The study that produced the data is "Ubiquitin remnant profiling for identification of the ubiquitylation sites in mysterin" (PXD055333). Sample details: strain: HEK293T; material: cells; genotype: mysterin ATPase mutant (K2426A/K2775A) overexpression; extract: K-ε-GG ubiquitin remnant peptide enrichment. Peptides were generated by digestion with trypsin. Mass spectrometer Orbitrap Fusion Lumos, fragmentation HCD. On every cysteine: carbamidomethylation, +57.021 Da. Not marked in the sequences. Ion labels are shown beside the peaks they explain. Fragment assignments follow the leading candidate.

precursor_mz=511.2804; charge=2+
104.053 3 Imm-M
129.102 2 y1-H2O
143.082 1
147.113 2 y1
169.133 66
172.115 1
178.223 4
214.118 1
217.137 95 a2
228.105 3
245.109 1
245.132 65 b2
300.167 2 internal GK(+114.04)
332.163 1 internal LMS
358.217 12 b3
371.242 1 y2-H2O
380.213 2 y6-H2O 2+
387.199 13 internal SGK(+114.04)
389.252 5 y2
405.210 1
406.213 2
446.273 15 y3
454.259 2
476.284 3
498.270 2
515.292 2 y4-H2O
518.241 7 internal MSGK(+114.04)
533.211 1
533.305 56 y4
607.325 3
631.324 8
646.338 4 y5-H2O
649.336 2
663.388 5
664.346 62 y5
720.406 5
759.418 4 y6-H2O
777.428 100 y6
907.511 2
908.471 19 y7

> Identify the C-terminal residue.
Residue: lysine (K).

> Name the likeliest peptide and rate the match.
LMLMSGK(+114.04)K
Confidence: 99%

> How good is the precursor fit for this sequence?
Against the calculated m/z of 511.2803, the error is +0.2 ppm.

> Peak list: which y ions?
y1, y2, y3, y4, y5, y6 and y7.